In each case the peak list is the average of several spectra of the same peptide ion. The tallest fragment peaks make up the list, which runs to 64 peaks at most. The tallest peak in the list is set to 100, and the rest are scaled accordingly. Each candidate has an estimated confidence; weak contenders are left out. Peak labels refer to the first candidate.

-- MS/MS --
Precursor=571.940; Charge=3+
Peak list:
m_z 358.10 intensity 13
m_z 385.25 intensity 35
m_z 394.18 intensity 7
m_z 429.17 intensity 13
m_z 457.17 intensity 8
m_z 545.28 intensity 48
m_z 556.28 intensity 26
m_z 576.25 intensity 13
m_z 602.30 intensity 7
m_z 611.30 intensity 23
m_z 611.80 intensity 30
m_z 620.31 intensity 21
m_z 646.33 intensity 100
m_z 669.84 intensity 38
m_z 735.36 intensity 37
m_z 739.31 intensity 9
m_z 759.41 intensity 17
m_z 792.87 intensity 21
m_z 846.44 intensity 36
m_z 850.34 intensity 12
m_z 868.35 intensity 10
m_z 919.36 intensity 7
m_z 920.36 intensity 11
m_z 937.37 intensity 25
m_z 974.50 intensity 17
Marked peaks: 385.25 is y3 | 545.28 is y4 | 646.33 is y5 | 759.41 is y6 | 846.44 is y7 | 974.50 is y8 | 556.28 is y9^2+ | 620.31 is y10^2+ | 669.84 is y11^2+ | 735.36 is y12^2+ | 792.87 is y13^2+ | 868.35 is b7 | 611.30 is y10-H2O^2+ | 611.80 is y10-NH3^2+ | 358.10 is b3-H2O | 457.17 is b4-H2O | 850.34 is b7-H2O | 937.37 is b8-H2O | 576.25 is b10-H2O^2+ | 394.18 is internal QHQ
Sequence: EDMVQHQSLTC(cam)PLR 0.99
Calculated monoisotopic mass: 1712.7974 Da; Intensity explained: 92%; Residues the ladder does not order: P12-R14

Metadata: Sample organism: Zea mays. These are CID spectra.